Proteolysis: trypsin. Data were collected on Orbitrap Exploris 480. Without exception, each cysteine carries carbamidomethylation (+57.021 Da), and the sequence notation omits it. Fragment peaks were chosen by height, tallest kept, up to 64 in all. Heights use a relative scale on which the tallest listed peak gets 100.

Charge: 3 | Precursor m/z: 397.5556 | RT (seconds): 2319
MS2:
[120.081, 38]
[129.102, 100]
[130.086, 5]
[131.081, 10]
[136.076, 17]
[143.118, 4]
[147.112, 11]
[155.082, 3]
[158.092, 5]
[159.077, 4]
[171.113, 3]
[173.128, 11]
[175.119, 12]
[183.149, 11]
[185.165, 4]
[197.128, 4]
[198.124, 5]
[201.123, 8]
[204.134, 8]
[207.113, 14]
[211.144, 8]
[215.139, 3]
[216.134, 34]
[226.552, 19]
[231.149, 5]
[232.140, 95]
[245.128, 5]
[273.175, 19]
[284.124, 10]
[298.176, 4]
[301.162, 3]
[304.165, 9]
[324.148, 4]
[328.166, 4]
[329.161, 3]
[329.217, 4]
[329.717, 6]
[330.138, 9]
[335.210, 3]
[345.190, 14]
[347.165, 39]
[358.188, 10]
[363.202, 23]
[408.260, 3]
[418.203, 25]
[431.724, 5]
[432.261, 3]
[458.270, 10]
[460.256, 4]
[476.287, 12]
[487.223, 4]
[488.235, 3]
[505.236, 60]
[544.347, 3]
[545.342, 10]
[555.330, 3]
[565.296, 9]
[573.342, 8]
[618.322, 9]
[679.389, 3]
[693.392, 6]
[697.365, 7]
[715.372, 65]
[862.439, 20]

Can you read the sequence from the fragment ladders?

Neutral precursor mass: 1189.645 Da, from m/z 397.5556 at charge 3+.

y ladder, read from the C-terminal end, beginning with water plus a proton (19.018):
y1 175.119: +156.101 = R
y2 232.140: +57.021 = G
y3 347.165: +115.025 = perhaps D
y4 418.203: +71.038 = A
y5 505.236: +87.033 = S
y6 618.322: +113.086 = L/I
y7 715.372: +97.050 = P
y8 862.439: +147.067 = F
Intact peptide (MH+) less the final y ion: 328.21 = a gap, not read here

The b ladder begins at 1.007 (a proton) and is read from the N-terminus:
b2 201.123: +200.116 = possibly L/I + S, or T + V
b3 329.217: +128.094 = K
b4 476.287: +147.070 = F
b5 573.342: +97.055 = P

From these steps alone: <gap 200.116>KFPLSA<gap 115.025>GR. L stands for leucine or isoleucine, which have the same mass.

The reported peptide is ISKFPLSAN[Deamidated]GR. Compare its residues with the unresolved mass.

200.116 Da is IS, whose residues add up to 200.116.
115.025 Da is N[Deamidated], whose residues add up to 115.027.
The peptide's calculated mass is 1189.646 Da.

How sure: 0.99
Peak annotations:
* 120.081 = Imm-F
* 131.081 = internal SA-CO
* 158.092 = y1-NH3
* 159.077 = internal SA
* 173.128 = a2
* 175.119 = y1
* 183.149 = internal PL-CO
* 198.124 = internal SK-H2O
* 201.123 = b2
* 211.144 = internal PL
* 216.134 = internal SK
* 232.140 = y2
* 245.128 = internal FP
* 298.176 = internal PLS
* 329.217 = b3
* 330.138 = y3-NH3
* 345.190 = internal SKF-H2O
* 347.165 = y3
* 358.188 = y7^2+
* 363.202 = internal SKF
* 418.203 = y4
* 431.724 = y8^2+
* 460.256 = internal SKFP
* 476.287 = b4
* 487.223 = y5-H2O
* 505.236 = y5
* 545.342 = a5
* 555.330 = b5-H2O
* 573.342 = b5
* 618.322 = y6
* 697.365 = y7-H2O
* 715.372 = y7
* 862.439 = y8